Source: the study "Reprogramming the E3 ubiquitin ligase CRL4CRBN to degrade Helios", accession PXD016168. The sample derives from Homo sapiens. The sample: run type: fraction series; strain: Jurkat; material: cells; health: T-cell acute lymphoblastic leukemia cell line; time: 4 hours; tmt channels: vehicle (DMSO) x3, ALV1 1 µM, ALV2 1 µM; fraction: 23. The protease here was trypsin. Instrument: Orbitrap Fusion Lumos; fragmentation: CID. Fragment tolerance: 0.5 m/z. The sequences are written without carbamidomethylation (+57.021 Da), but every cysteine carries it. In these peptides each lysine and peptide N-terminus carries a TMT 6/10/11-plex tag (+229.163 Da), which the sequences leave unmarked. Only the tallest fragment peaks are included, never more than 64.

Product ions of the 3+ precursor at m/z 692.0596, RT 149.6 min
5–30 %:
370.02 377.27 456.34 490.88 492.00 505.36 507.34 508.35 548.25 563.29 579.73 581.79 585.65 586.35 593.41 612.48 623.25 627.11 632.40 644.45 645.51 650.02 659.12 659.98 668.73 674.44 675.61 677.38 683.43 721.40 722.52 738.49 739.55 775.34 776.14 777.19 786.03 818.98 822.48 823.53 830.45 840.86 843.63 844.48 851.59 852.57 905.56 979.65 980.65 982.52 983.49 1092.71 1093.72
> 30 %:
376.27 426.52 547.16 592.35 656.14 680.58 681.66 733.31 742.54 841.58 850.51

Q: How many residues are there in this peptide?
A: It has 14 residues.

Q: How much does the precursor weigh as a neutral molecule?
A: 2073.157 Da; that is (m/z − 1.00728) times 3.

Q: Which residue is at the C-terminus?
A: Lysine (K)

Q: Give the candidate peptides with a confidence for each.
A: LIPNAIQICTESEK
How sure: 99%

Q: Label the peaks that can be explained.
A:
mz,ion
376.27,y1
377.27,y1 isotope
426.52,b6++
456.34,b2
505.36,y2
547.16,b8++
592.35,y3
593.41,y3 isotope
612.48,y8++
627.11,b9++
677.38,b10++
721.40,y4
738.49,b5
739.55,b5 isotope
822.48,y5
823.53,y5 isotope
979.65,b7
982.52,y6
983.49,y6 isotope
1092.71,b8

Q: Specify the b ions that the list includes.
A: b2, b5, b6, b7, b8, b9 and b10.

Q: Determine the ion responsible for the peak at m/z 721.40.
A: m/z 721.40 = y4; the last 4 residues (ESEK), charge 1+.